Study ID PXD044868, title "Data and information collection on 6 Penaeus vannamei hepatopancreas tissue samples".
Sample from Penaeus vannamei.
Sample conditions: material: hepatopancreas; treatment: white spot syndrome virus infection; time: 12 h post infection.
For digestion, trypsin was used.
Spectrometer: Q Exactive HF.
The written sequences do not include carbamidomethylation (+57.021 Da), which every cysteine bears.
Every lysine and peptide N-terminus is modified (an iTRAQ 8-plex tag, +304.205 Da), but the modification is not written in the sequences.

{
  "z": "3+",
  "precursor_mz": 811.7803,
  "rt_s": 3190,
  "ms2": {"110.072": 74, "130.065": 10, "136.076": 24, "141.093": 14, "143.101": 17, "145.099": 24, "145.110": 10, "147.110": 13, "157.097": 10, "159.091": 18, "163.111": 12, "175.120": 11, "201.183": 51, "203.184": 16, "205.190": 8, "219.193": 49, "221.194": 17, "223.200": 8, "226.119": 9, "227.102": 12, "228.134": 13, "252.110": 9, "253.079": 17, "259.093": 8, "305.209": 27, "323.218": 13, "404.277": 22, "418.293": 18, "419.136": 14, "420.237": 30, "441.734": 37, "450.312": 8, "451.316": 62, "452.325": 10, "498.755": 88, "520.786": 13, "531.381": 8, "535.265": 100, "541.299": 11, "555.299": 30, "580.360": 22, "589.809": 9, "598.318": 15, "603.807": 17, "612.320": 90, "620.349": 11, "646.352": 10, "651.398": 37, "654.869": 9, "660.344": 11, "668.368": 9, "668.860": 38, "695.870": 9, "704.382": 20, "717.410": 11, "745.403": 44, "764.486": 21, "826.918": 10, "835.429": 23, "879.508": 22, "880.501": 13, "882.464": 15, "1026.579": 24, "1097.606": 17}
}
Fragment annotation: immonium H = 110.072; internal NL = 228.134; internal HN = 252.110; b1 = 420.237; b5 2+ = 441.734; y1 = 451.316; b6 2+ = 498.755; b2 = 535.265; b7 2+ = 555.299; y2 = 580.360; b8-NH3 2+ = 603.807; b8 2+ = 612.320; y3 = 651.398; b9-NH3 2+ = 660.344; b9 2+ = 668.860; b10-NH3 2+ = 695.870; b10 2+ = 704.382; a4 = 717.410; b4 = 745.403; y4 = 764.486; b12-NH3 2+ = 826.918; b12 2+ = 835.429; y5 = 879.508; b5 = 882.464; y6 = 1026.579; y7 = 1097.606
ID: DDPLHNLNLAFDIAEK (prob. 99%)
PTMs: only the fixed ones
Calculated monoisotopic mass: 2432.3161 Da
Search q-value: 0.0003
Protein match: Putative alpha-actinin, sarcomeric isoform X2 (C7M84_004825, A0A423TJG5)
Species: Penaeus vannamei
Precursor neutral mass: 2432.319 Da